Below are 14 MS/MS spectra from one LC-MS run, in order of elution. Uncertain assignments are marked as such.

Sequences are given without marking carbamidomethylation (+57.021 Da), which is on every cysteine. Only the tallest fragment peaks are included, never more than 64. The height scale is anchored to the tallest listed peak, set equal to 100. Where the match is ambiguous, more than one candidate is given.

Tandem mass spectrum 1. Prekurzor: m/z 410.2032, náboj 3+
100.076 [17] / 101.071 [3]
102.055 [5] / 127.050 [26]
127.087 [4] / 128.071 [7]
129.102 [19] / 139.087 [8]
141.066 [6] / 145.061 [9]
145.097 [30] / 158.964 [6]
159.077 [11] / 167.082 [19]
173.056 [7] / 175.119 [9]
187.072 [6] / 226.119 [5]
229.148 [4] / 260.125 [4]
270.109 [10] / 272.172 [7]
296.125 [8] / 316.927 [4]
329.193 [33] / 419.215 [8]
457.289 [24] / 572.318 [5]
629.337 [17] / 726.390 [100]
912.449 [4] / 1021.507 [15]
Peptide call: not identified

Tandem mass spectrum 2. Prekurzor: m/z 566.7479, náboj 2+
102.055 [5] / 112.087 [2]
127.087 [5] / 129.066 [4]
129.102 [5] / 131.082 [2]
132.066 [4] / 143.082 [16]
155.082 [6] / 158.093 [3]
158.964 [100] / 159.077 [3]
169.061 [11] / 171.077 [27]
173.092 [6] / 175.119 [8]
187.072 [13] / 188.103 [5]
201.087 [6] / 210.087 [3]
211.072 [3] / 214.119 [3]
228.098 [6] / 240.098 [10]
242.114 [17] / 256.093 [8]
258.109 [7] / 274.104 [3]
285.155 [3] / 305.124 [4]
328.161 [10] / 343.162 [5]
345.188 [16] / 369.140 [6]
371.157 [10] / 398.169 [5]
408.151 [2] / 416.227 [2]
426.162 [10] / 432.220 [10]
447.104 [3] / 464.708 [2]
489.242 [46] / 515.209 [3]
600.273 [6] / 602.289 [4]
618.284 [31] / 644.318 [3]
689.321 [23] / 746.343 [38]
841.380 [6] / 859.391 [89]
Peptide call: EGSP[Oxidation]GAEGSP[Oxidation]GR, 0.75
Peak assignments: 175.119: y1, 345.188: y3, 432.220: y4, 489.242: y5, 618.284: y6, 689.321: y7, 746.343: y8, 859.391: y9, 187.072: b2, 274.104: b3, 515.209: b6, 158.093: y1-17, 328.161: y3-17, 600.273: y6-18, 841.380: y9-18, 464.708: y10-18(2+), 169.061: b2-18, 256.093: b3-18, 369.140: b4-18, 426.162: b5-18, 102.055: a1, 159.077: a2, 129.066: int GA, 143.082: int P[Oxidation]G-28, 171.077: int P[Oxidation]G, 173.092: int SP[Oxidation]-28, 201.087: int SP[Oxidation], 240.098: int GSP[Oxidation]-18, 242.114: int P[Oxidation]GA, 258.109: int GSP[Oxidation], 371.157: int P[Oxidation]GAE, 112.087: imm R-17

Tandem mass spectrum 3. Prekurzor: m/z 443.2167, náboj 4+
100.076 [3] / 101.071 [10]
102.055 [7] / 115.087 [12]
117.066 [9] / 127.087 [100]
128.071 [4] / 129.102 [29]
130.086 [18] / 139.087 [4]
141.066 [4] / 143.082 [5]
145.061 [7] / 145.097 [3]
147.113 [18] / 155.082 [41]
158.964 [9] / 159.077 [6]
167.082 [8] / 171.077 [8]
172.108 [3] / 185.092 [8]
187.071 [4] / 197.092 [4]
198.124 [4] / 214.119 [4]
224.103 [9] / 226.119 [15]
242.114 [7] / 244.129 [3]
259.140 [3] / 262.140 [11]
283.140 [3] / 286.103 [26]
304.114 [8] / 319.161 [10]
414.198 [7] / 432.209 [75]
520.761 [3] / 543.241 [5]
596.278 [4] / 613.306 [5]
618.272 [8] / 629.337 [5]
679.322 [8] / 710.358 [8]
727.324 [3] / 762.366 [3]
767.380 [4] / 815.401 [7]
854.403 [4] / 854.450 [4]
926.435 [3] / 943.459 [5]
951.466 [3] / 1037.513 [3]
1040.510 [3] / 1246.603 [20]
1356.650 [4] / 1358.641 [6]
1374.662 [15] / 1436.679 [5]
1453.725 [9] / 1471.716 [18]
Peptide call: no peptide assigned

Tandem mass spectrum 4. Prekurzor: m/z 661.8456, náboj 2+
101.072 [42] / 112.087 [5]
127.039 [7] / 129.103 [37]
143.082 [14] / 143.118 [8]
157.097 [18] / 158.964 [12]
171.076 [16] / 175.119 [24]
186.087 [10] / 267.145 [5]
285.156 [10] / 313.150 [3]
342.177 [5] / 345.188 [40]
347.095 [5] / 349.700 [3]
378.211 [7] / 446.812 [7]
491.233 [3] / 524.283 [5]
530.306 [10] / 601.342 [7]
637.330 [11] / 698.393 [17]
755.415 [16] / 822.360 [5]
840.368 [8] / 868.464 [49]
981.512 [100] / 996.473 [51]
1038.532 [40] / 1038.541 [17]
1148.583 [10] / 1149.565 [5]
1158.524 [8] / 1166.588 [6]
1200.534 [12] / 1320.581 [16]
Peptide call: GVQGP[Oxidation]P[Oxidation]GPAGKP[Oxidation]GR, 0.75
Peak assignments: 175.119: y1, 345.188: y3, 530.306: y5, 601.342: y6, 698.393: y7, 349.700: y7(2+), 755.415: y8, 378.211: y8(2+), 868.464: y9, 981.512: y10, 1038.532: y11, 1166.588: y12, 157.097: b2, 285.156: b3, 342.177: b4, 1149.565: y12-17, 267.145: b3-18, 129.103: a2, 143.082: int GP[Oxidation]-28, 171.076: int GP[Oxidation], 186.087: int QG, 524.283: int P[Oxidation]GPAGK, 101.072: imm Q, 112.087: imm R-17

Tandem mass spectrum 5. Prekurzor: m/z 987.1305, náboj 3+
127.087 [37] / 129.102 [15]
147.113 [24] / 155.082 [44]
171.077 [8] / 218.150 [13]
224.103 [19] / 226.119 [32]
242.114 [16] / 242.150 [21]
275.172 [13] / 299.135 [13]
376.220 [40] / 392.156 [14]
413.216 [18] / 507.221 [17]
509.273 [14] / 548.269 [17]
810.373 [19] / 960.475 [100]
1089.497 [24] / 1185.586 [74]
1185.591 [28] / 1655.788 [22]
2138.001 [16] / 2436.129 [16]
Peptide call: GPSGPQGPSGPP[Oxidation]GP[Oxidation]KGNSGEPGAP[Oxidation]GNKGDTGAK, 0.20; alternatively GPSGPQGPSGP[Oxidation]P[Oxidation]GPKGNSGEPGAP[Oxidation]GNKGDTGAK, 0.05; alternatively GPSGPQGP[Oxidation]SGPP[Oxidation]GPKGNSGEPGAP[Oxidation]GNKGDTGAK, 0.05
Peak assignments (best match): 147.113: y1, 218.150: y2, 275.172: y3, 376.220: y4, 548.269: y6, 960.475: y10, 1185.586: y13, 2138.001: y23, 2436.129: y27, 155.082: b2, 242.114: b3, 299.135: b4, 1089.497: b13, 129.102: y1-18, 224.103: b3-18, 507.221: b6-17, 127.087: a2, 171.077: int P[Oxidation]G, 226.119: int PQ, 242.150: int P[Oxidation]K, 413.216: int P[Oxidation]KGN, 509.273: int PP[Oxidation]GP[Oxidation]K

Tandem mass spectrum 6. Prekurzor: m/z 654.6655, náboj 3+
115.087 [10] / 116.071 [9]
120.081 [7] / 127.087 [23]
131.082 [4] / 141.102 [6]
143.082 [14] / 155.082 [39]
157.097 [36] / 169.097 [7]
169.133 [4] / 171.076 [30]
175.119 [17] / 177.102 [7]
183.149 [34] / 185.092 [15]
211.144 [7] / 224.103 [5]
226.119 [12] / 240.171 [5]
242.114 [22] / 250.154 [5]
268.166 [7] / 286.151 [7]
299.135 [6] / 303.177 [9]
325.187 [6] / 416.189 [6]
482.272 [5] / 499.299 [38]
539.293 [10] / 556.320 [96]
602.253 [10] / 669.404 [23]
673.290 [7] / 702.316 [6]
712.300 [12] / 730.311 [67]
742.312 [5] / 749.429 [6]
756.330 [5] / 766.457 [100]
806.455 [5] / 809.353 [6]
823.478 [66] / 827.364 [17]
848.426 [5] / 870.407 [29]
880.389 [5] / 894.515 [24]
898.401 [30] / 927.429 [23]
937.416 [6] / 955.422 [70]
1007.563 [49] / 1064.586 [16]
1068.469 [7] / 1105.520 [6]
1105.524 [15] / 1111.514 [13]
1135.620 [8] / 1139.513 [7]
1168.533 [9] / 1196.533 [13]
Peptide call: SGDRGEAGPAGP[Oxidation]AGPIGPVGAR, 0.90
Peak assignments: 175.119: y1, 303.177: y3, 499.299: y5, 250.154: y5(2+), 556.320: y6, 669.404: y7, 766.457: y8, 823.478: y9, 894.515: y10, 1007.563: y11, 1064.586: y12, 1135.620: y13, 416.189: b4, 602.253: b6, 673.290: b7, 730.311: b8, 827.364: b9, 898.401: b10, 955.422: b11, 1068.469: b12, 1139.513: b13, 1196.533: b14, 286.151: y3-17, 482.272: y5-17, 539.293: y6-17, 749.429: y8-17, 806.455: y9-17, 712.300: b8-18, 809.353: b9-18, 880.389: b10-18, 937.416: b11-18, 702.316: a8, 870.407: a10, 927.429: a11, 1111.514: a13, 1168.533: a14, 127.087: int GP-28, 141.102: int PA-28, 143.082: int GP[Oxidation]-28, 155.082: int GP, 157.097: int VG, 169.097: int PA, 171.076: int GP[Oxidation], 183.149: int PI-28, 185.092: int P[Oxidation]A, 211.144: int PI, 226.119: int AGP, 242.114: int AGP[Oxidation], 268.166: int GPI, 299.135: int GP[Oxidation]AG, 325.187: int GPIG

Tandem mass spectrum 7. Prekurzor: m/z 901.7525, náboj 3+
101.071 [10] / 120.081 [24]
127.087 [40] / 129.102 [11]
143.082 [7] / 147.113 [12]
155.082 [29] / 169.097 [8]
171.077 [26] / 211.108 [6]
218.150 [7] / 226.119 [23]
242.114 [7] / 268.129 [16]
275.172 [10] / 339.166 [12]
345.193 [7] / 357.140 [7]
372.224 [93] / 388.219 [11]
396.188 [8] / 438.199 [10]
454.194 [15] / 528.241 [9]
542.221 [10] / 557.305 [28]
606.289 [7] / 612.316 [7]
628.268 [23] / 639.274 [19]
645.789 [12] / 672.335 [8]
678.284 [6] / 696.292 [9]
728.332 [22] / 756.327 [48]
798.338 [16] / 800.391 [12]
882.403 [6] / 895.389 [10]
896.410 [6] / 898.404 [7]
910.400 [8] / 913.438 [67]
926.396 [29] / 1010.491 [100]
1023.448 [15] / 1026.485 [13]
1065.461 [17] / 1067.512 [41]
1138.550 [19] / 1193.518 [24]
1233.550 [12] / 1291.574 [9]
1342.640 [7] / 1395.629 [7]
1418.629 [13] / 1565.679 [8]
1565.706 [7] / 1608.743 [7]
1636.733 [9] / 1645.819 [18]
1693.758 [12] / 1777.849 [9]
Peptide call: GAP[Oxidation]GDRGEP[Oxidation]GPP[Oxidation]GPAGFAGPP[Oxidation]GADGQPGAK, 0.75
Peak assignments: 147.113: y1, 218.150: y2, 275.172: y3, 372.224: y4, 557.305: y6, 672.335: y7, 800.391: y9, 913.438: y10, 1010.491: y11, 1067.512: y12, 1138.550: y13, 1342.640: y15, 1777.849: y20, 242.114: b3, 756.327: b8, 926.396: b10, 1023.448: b11, 1193.518: b13, 645.789: b14(2+), 1418.629: b16, 1565.706: b17, 1636.733: b18, 1693.758: b19, 129.102: y1-18, 896.410: y10-17, 1065.461: b24-17(2+), 101.071: a2, 728.332: a8, 898.404: a10, 1608.743: a18, 127.087: int GP-28, 143.082: int P[Oxidation]G-28, 155.082: int GP, 169.097: int PA, 171.077: int P[Oxidation]G, 211.108: int PP[Oxidation], 226.119: int QP, 268.129: int P[Oxidation]GP, 339.166: int P[Oxidation]GPA, 357.140: int AP[Oxidation]GD, 396.188: int P[Oxidation]GPAG, 438.199: int P[Oxidation]GPP[Oxidation]G, 454.194: int PP[Oxidation]GAD, 542.221: int P[Oxidation]GADGQ, 628.268: int P[Oxidation]GDRGE, 120.081: imm F

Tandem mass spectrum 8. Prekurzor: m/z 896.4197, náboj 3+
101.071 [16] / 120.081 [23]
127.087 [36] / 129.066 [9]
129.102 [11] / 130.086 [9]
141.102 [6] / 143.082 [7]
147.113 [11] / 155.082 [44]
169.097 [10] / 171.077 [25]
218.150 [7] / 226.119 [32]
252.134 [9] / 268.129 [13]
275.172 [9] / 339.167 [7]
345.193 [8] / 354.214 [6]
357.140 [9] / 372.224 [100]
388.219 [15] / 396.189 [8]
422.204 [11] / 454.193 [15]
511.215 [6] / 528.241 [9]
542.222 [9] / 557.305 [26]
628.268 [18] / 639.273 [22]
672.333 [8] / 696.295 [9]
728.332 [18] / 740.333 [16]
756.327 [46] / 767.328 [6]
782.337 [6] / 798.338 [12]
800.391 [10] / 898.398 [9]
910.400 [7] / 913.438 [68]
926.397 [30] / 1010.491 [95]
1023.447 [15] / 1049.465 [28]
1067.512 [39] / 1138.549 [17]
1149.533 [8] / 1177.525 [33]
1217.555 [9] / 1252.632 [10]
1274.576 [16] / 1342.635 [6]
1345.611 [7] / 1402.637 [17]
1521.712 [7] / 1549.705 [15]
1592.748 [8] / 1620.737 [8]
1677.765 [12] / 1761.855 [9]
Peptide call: GAP[Oxidation]GDRGEP[Oxidation]GPPGPAGFAGPP[Oxidation]GADGQPGAK, 0.50
Peak assignments: 147.113: y1, 218.150: y2, 275.172: y3, 372.224: y4, 557.305: y6, 672.333: y7, 800.391: y9, 913.438: y10, 1010.491: y11, 1067.512: y12, 1138.549: y13, 1342.635: y15, 1761.855: y20, 129.066: b2, 756.327: b8, 926.397: b10, 1023.447: b11, 1177.525: b13, 1274.576: b14, 1345.611: b15, 1402.637: b16, 1549.705: b17, 1620.737: b18, 1677.765: b19, 129.102: y1-18, 130.086: y1-17, 354.214: y4-18, 101.071: a2, 728.332: a8, 898.398: a10, 1149.533: a13, 1521.712: a17, 1592.748: a18, 127.087: int GP-28, 141.102: int PA-28, 143.082: int P[Oxidation]G-28, 155.082: int GP, 169.097: int PA, 171.077: int P[Oxidation]G, 226.119: int QP, 252.134: int GPP, 268.129: int P[Oxidation]GP, 339.167: int AGPP[Oxidation], 357.140: int AP[Oxidation]GD, 422.204: int P[Oxidation]GPPG, 454.193: int PP[Oxidation]GAD, 511.215: int PP[Oxidation]GADG, 542.222: int P[Oxidation]GADGQ, 628.268: int P[Oxidation]GDRGE, 120.081: imm F

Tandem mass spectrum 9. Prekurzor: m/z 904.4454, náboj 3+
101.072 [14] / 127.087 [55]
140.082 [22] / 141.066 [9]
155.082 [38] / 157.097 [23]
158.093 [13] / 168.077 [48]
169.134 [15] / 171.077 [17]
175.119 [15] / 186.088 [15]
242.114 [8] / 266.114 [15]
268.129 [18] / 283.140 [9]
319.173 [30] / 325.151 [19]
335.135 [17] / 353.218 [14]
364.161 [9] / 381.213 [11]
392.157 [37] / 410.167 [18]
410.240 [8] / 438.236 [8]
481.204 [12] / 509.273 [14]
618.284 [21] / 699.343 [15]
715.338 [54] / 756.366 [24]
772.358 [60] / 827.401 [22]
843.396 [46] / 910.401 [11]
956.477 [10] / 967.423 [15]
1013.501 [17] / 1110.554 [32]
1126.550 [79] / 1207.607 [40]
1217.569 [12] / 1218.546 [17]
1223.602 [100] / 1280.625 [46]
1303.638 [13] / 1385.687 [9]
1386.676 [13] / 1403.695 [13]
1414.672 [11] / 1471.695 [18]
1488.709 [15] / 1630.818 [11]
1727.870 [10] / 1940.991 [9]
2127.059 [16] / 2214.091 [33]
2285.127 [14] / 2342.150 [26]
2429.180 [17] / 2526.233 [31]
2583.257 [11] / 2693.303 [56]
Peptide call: QGPSGASGERGPPGPVGPP[Oxidation]GLAGPP[Oxidation]GESGR, 0.70
Peak assignments: 175.119: y1, 319.173: y3, 618.284: y6, 715.338: y7, 772.358: y8, 843.396: y9, 956.477: y10, 1013.501: y11, 1126.550: y12, 1223.602: y13, 1280.625: y14, 1630.818: y18, 1727.870: y19, 1940.991: y21, 2127.059: y23, 2214.091: y24, 2285.127: y25, 2342.150: y26, 2429.180: y27, 2526.233: y28, 2583.257: y29, 186.088: b2, 283.140: b3, 1488.709: b17, 168.077: b2-18, 266.114: b3-17, 410.167: b5-17, 481.204: b6-17, 910.401: b10-17, 967.423: b11-17, 1217.569: b14-18, 1218.546: b14-17, 1414.672: b16-17, 1471.695: b17-17, 101.072: a1, 158.093: a2, 127.087: int GP-28, 155.082: int GP, 157.097: int VG, 171.077: int P[Oxidation]G, 242.114: int GPS, 268.129: int GPP[Oxidation], 325.151: int GPP[Oxidation]G, 381.213: int PP[Oxidation]GL, 509.273: int PP[Oxidation]GLAG

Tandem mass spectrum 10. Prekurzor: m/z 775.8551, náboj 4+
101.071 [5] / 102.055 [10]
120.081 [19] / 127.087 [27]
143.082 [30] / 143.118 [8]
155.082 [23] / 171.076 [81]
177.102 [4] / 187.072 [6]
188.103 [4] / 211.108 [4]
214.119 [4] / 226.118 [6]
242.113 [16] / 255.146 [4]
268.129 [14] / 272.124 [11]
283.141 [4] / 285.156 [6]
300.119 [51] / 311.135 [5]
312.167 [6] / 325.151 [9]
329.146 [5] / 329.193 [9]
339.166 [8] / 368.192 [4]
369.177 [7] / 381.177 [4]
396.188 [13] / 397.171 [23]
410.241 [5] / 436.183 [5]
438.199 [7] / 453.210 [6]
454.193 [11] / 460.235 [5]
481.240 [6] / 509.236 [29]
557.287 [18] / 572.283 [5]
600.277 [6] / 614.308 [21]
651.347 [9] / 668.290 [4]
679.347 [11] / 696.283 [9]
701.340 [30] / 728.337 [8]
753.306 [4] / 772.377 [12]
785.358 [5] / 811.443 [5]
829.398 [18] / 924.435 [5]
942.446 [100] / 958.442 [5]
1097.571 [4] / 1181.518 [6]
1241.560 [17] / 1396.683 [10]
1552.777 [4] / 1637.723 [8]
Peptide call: GLP[Oxidation]GPP[Oxidation]GAP[Oxidation]GPQGFQGPP[Oxidation]GEP[Oxidation]GEP[Oxidation]GASGPMGPR, 0.25
Peak assignments: 329.193: y3, 460.235: y4, 557.287: y5, 614.308: y6, 701.340: y7, 772.377: y8, 829.398: y9, 942.446: y10, 1241.560: y13, 1637.723: y17, 679.347: b8, 255.146: y2-17, 312.167: y3-17, 924.435: y10-18, 143.118: a2, 651.347: a8, 242.113: int P[Oxidation]GA, 268.129: int P[Oxidation]GP, 283.141: int GPQ, 300.119: int P[Oxidation]GE, 325.151: int GPP[Oxidation]G, 329.146: int P[Oxidation]GAS, 339.166: int PP[Oxidation]GA, 381.177: int P[Oxidation]GPP[Oxidation], 396.188: int P[Oxidation]GPQ, 397.171: int PP[Oxidation]GE, 438.199: int P[Oxidation]GPP[Oxidation]G, 453.210: int P[Oxidation]GPQG, 509.236: int P[Oxidation]GPP[Oxidation]GA, 600.277: int P[Oxidation]GPQGF, 101.071: imm Q, 102.055: imm E, 120.081: imm F

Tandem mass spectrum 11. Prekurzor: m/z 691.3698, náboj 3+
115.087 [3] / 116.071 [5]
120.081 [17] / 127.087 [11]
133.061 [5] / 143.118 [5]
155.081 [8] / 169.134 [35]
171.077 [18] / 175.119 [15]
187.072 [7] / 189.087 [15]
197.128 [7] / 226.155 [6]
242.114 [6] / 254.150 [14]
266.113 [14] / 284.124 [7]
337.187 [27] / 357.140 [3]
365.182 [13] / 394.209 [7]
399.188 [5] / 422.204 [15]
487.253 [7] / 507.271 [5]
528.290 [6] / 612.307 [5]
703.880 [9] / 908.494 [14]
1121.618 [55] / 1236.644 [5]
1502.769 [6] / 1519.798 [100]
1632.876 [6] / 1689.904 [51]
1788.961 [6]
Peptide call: EGPVGLP[Oxidation]GIDGRP[Oxidation]GPIGPAGAR, 0.70
Peak assignments: 175.119: y1, 528.290: y6, 908.494: y10, 1121.618: y12, 1236.644: y13, 703.880: y15(2+), 1519.798: y16, 1632.876: y17, 1689.904: y18, 1788.961: y19, 187.072: b2, 284.124: b3, 1502.769: y16-17, 266.113: b3-18, 365.182: b4-18, 422.204: b5-18, 127.087: int GP-28, 155.081: int GP, 169.134: int PV-28, 171.077: int P[Oxidation]G, 197.128: int PV, 254.150: int GPV, 399.188: int P[Oxidation]GID, 612.307: int P[Oxidation]GIDGR

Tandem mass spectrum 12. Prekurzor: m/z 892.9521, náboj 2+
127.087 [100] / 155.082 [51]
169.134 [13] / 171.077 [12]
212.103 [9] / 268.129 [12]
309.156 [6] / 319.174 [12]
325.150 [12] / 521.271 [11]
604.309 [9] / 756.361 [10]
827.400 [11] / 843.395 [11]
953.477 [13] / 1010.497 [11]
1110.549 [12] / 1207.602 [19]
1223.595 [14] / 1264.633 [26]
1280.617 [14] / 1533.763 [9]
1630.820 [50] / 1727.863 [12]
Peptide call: GPP[Oxidation]GPVGPP[Oxidation]GLAGPPGESGR, 0.60; alternatively GPPGP[Oxidation]VGPP[Oxidation]GLAGPPGESGR, 0.10
Peak assignments (best match): 319.174: y3, 756.361: y8, 827.400: y9, 1110.549: y12, 1207.602: y13, 604.309: y13(2+), 1264.633: y14, 1630.820: y18, 1727.863: y19, 155.082: b2, 268.129: b3, 325.150: b4, 521.271: b6, 127.087: a2, 171.077: int P[Oxidation]G, 309.156: int GPPG

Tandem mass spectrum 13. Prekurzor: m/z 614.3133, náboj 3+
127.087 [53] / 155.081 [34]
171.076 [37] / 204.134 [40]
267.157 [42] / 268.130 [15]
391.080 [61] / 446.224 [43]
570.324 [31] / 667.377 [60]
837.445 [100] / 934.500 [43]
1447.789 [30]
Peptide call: VGPP[Oxidation]GPSGNAGPP[Oxidation]GPP[Oxidation]GPVGK, 0.30
Peak assignments: 204.134: y2, 570.324: y6, 667.377: y7, 837.445: y9, 934.500: y10, 127.087: int GP-28, 155.081: int GP, 171.076: int P[Oxidation]G, 268.130: int GPP[Oxidation]

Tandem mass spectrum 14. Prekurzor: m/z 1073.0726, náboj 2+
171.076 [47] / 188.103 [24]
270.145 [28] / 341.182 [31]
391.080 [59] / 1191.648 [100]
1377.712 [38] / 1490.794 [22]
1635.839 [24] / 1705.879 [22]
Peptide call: GLP[Oxidation]GVAGSLGEP[Oxidation]GPLGIAGPP[Oxidation]GAR, 0.30
Peak assignments: 1191.648: y13, 1377.712: y15, 1490.794: y16, 1705.879: y19, 341.182: b4, 171.076: int P[Oxidation]G, 270.145: int P[Oxidation]GV

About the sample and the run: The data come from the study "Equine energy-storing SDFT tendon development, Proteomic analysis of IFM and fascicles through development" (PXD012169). Biological source: Equus caballus. Proteins were proteolysed with trypsin. The experiment used Q Exactive as its mass spectrometer.